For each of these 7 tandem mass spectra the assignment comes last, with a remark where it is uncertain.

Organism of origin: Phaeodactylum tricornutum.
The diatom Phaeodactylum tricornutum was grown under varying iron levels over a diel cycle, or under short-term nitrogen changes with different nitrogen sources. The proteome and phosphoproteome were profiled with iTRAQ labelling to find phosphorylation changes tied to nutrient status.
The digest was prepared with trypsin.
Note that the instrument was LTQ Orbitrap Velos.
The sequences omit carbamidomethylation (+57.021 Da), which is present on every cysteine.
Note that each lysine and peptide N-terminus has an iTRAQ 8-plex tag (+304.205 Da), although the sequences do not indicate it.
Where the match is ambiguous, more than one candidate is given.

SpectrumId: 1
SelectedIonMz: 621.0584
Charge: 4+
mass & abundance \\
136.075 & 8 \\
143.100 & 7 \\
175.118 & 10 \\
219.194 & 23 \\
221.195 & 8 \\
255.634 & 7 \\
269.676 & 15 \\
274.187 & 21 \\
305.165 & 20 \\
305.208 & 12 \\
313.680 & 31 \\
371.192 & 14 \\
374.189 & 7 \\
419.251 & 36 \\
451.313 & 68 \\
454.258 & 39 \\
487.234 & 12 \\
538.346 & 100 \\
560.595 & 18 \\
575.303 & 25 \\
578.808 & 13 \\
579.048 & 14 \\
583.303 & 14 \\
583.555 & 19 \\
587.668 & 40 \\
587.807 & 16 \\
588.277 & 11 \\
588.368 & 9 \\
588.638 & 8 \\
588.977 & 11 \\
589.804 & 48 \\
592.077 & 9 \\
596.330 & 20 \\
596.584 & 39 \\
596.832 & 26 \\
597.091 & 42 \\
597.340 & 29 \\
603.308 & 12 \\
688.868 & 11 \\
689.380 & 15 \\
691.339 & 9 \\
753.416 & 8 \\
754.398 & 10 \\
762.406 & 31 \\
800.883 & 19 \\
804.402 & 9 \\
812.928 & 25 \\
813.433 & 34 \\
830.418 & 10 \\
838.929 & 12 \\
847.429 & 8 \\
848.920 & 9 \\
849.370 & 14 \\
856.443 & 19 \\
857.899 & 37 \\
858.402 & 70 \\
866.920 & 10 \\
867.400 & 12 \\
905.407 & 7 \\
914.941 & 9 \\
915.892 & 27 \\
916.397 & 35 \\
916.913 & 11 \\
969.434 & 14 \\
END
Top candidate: NSS(ph)PSTFNRPDENLSK
How sure: 0.75
Could also be: NS(ph)SPSTFNRPDENLSK (confidence 0.25)
The fragments leave the site open.
Peak identities (first sequence):
m/z 451.313: y1
m/z 538.346: y2
m/z 269.676: y2²⁺
m/z 688.868: y9²⁺
m/z 762.406: y10²⁺
m/z 812.928: y11²⁺
m/z 856.443: y12²⁺
m/z 419.251: b1
m/z 915.892: b13²⁺
m/z 847.429: y12-H2O²⁺
m/z 575.303: b3-H3PO4
m/z 305.208: cleaved tag
m/z 813.433: y11²⁺ 13C
m/z 916.397: b13²⁺ 13C

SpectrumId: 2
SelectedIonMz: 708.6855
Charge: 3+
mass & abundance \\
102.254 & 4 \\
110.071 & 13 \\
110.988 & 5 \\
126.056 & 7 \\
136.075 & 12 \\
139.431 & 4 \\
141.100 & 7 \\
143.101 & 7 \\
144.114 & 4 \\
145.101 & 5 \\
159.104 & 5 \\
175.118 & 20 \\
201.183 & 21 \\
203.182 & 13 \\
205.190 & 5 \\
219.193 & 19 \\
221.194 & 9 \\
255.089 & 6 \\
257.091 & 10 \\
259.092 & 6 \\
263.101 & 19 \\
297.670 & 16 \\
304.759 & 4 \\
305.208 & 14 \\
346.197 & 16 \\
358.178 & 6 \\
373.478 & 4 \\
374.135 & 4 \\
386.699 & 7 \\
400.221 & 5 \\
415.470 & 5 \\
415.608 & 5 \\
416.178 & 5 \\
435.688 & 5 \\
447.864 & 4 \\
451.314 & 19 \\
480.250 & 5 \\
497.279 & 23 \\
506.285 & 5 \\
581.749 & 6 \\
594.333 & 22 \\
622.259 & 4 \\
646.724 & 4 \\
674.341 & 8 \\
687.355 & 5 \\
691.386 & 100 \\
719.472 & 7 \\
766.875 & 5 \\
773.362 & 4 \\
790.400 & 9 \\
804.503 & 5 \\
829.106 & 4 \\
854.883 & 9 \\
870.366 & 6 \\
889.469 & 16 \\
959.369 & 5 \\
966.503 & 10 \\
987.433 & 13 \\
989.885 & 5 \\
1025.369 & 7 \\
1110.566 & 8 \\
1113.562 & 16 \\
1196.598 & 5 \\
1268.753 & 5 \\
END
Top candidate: SAS(ph)NSGVFDALPPPPQR
How sure: 0.40
Could also be: S(ph)ASNSGVFDALPPPPQR (confidence 0.30); SASNS(ph)GVFDALPPPPQR (confidence 0.15)
The fragments leave the site open.
Peak identities (first sequence):
m/z 175.118: y1
m/z 497.279: y4
m/z 594.333: y5
m/z 297.670: y5²⁺
m/z 691.386: y6
m/z 346.197: y6²⁺
m/z 987.433: b7
m/z 480.250: y4-NH3
m/z 790.400: b6-H3PO4
m/z 870.366: b6-H2O
m/z 889.469: b7-H3PO4

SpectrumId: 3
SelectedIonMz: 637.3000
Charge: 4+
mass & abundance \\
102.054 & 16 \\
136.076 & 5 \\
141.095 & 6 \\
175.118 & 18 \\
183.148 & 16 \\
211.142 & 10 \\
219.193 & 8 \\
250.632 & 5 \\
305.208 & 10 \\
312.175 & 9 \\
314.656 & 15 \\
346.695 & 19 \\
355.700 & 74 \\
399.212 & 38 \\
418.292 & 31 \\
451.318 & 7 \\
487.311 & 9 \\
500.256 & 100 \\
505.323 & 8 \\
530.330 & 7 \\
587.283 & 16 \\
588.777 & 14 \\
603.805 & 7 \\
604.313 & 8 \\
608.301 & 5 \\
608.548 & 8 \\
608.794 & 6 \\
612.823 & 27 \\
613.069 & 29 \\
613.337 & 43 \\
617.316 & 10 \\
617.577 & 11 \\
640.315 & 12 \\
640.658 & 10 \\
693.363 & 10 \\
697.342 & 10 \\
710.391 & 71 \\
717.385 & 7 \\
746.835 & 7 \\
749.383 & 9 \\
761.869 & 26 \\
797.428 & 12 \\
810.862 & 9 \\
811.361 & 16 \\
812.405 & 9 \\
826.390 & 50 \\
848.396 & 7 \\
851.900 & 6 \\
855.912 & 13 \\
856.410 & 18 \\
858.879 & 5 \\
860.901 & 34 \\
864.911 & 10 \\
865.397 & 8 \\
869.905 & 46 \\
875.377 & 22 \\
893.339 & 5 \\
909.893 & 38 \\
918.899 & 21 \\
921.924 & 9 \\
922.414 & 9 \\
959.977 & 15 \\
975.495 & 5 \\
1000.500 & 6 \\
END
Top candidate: LSTNGS(ph)FREDEESPLTSHR
How sure: 0.40
Could also be: LST(ph)NGSFREDEESPLTSHR (confidence 0.40); LS(ph)TNGSFREDEESPLTSHR (confidence 0.15)
The fragments leave the site open.
Peak identities (first sequence):
m/z 175.118: y1
m/z 312.175: y2
m/z 399.212: y3
m/z 500.256: y4
m/z 250.632: y4²⁺
m/z 613.337: y5
m/z 710.391: y6
m/z 355.700: y6²⁺
m/z 797.428: y7
m/z 418.292: b1
m/z 505.323: b2
m/z 810.862: b11²⁺
m/z 875.377: b12²⁺
m/z 918.899: b13²⁺
m/z 693.363: y6-NH3
m/z 346.695: y6-H2O²⁺
m/z 864.911: y15-H3PO4²⁺
m/z 921.924: y16-H3PO4²⁺
m/z 487.311: b2-H2O
m/z 697.342: b10-H3PO4²⁺
m/z 761.869: b11-H3PO4²⁺
m/z 826.390: b12-H3PO4²⁺
m/z 869.905: b13-H3PO4²⁺
m/z 909.893: b13-H2O²⁺
m/z 183.148: internal-PL-CO
m/z 211.142: internal-PL
m/z 102.054: immonium E
m/z 811.361: b11²⁺ 13C

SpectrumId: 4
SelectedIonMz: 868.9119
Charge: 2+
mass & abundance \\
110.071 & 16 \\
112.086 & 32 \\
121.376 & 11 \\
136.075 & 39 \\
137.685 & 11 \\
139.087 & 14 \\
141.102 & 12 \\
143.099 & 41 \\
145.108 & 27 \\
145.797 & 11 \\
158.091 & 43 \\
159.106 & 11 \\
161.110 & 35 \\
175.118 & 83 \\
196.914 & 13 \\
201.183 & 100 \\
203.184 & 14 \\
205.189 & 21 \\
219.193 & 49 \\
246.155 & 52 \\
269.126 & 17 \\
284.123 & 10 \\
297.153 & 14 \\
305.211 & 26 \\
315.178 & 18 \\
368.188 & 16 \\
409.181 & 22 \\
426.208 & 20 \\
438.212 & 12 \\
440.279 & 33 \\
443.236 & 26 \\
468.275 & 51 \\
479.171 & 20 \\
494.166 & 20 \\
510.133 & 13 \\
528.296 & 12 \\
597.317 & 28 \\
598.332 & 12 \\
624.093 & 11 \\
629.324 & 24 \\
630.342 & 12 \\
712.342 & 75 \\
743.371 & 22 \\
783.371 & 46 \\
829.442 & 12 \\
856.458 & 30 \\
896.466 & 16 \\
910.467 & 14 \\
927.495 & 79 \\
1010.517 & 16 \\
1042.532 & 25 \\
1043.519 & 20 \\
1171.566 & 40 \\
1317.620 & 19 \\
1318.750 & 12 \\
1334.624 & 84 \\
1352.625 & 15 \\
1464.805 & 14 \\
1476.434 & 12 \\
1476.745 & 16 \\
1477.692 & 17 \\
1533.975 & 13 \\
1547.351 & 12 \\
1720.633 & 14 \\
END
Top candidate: YEDALNSVQS(ph)AR
How sure: 0.95
Monoisotopic mass: 1735.8085 Da
Bond coverage: 8 of 11
Peak identities:
m/z 175.118: y1
m/z 246.155: y2
m/z 468.275: b1
m/z 597.317: b2
m/z 712.342: b3
m/z 783.371: b4
m/z 896.466: b5
m/z 1010.517: b6
m/z 158.091: y1-NH3
m/z 315.178: y3-H3PO4
m/z 443.236: y4-H3PO4
m/z 743.371: y7-H3PO4
m/z 856.458: y8-H3PO4
m/z 927.495: y9-H3PO4
m/z 1042.532: y10-H3PO4
m/z 1171.566: y11-H3PO4
m/z 440.279: a1
m/z 112.086: immonium R-NH3
m/z 136.075: immonium Y
m/z 305.211: cleaved tag

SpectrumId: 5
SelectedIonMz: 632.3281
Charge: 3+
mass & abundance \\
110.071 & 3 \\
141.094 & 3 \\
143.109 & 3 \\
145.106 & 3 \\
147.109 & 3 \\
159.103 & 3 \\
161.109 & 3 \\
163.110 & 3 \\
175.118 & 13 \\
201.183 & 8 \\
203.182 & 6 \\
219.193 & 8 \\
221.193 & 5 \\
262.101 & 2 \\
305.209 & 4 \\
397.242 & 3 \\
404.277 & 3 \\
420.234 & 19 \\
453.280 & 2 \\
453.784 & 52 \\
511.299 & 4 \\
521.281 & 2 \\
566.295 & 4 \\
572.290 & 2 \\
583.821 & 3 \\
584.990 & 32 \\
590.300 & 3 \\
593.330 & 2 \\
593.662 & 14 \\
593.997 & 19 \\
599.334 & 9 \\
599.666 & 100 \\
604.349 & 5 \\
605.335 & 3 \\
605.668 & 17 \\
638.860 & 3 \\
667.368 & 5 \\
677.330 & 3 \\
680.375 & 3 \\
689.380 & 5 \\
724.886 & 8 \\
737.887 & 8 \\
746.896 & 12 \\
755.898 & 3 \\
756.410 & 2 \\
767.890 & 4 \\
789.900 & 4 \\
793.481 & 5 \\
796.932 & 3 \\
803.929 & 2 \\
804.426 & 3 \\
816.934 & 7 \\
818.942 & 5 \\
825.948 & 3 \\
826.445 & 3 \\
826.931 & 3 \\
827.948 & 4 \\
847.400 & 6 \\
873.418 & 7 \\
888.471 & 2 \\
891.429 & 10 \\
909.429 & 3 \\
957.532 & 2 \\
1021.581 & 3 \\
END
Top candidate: DTS(ph)SVDLGKER
How sure: 0.90
Could also be: DTSS(ph)VDLGKER (confidence 0.05)
The fragments leave the site open.
Monoisotopic mass: 1893.9658 Da
Bond coverage: 7 of 10
Peak identities (first sequence):
m/z 175.118: y1
m/z 793.481: y4
m/z 397.242: y4²⁺
m/z 453.784: y5²⁺
m/z 1021.581: y6
m/z 511.299: y6²⁺
m/z 604.349: y8²⁺
m/z 420.234: b1
m/z 521.281: b2
m/z 638.860: y9-H3PO4²⁺
m/z 689.380: y10-H3PO4²⁺
m/z 590.300: b3-H3PO4
m/z 677.330: b4-H3PO4
m/z 891.429: b6-H3PO4
m/z 599.666: precursor-H3PO4³⁺
m/z 305.209: cleaved tag

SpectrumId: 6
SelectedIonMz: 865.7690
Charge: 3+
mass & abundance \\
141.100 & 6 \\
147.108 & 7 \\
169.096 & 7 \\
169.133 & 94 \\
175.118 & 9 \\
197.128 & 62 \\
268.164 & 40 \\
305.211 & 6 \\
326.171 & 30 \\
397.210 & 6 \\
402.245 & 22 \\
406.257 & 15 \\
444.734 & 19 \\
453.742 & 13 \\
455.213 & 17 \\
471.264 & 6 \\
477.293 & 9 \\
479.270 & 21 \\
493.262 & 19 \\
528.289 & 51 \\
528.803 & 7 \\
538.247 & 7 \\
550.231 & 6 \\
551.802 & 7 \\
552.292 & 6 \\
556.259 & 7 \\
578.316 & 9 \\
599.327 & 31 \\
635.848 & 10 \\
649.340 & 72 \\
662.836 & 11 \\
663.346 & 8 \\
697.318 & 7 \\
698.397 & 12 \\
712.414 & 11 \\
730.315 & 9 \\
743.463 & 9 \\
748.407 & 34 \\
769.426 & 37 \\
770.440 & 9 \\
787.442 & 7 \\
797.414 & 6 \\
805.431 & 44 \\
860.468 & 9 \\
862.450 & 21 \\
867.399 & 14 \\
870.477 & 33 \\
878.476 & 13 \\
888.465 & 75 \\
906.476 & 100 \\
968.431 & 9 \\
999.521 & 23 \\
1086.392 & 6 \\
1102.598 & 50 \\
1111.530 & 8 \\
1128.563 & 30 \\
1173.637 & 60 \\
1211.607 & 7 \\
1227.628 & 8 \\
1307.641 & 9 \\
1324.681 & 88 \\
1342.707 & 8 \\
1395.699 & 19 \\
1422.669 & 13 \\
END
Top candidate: TAGDVGTPVAPVEETGLAGS(ph)GGRL
How sure: 0.99
Monoisotopic mass: 2594.2896 Da
Bond coverage: 10 of 23
Peak identities:
m/z 402.245: y4
m/z 867.399: y9
m/z 1422.669: y14
m/z 406.257: b1
m/z 477.293: b2
m/z 649.340: b4
m/z 748.407: b5
m/z 805.431: b6
m/z 906.476: b7
m/z 1102.598: b9
m/z 1173.637: b10
m/z 471.264: y5-H3PO4
m/z 528.289: y6-H3PO4
m/z 599.327: y7-H3PO4
m/z 712.414: y8-H3PO4
m/z 769.426: y9-H3PO4
m/z 870.477: y10-H3PO4
m/z 999.521: y11-H3PO4
m/z 1128.563: y12-H3PO4
m/z 1227.628: y13-H3PO4
m/z 1324.681: y14-H3PO4
m/z 662.836: y14-H3PO4²⁺
m/z 1395.699: y15-H3PO4
m/z 888.465: b7-H2O
m/z 878.476: a7
m/z 141.100: internal-AP-CO
m/z 169.096: internal-AP
m/z 169.133: internal-PV-CO
m/z 197.128: internal-PV
m/z 268.164: internal-PVA
m/z 326.171: internal-PVE
m/z 455.213: internal-PVEE
m/z 556.259: internal-PVEET
m/z 305.211: cleaved tag

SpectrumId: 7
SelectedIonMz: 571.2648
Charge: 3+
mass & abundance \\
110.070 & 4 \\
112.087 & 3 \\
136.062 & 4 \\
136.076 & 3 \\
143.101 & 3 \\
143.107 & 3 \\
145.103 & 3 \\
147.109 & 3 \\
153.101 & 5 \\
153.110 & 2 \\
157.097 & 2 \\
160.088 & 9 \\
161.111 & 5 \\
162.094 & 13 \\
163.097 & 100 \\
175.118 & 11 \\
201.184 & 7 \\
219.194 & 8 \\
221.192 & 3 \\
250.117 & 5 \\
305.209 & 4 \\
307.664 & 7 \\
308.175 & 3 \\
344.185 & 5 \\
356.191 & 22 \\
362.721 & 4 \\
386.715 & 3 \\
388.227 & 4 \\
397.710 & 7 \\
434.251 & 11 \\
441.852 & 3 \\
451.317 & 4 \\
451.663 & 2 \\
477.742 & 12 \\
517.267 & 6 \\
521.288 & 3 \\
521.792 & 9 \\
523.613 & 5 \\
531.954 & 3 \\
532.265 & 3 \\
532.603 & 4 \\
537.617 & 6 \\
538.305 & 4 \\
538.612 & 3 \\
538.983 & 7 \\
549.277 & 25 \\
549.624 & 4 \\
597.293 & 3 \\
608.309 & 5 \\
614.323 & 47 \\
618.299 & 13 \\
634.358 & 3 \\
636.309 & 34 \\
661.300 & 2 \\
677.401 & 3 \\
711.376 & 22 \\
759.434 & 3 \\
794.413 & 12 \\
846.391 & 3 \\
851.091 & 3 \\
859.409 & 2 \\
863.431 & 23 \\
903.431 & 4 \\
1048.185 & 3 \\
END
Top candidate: EDSPST(ph)PPEVNR
How sure: 0.95
Monoisotopic mass: 1710.7769 Da
Bond coverage: 8 of 11
Peak identities:
m/z 175.118: y1
m/z 388.227: y3
m/z 517.267: y4
m/z 614.323: y5
m/z 307.664: y5²⁺
m/z 711.376: y6
m/z 356.191: y6²⁺
m/z 434.251: b1
m/z 549.277: b2
m/z 636.309: b3
m/z 597.293: y5-NH3
m/z 794.413: y7-H3PO4
m/z 397.710: y7-H3PO4²⁺
m/z 618.299: b3-H2O
m/z 903.431: b6-H3PO4
m/z 521.288: a2
m/z 608.309: a3
m/z 112.087: immonium R-NH3
m/z 305.209: cleaved tag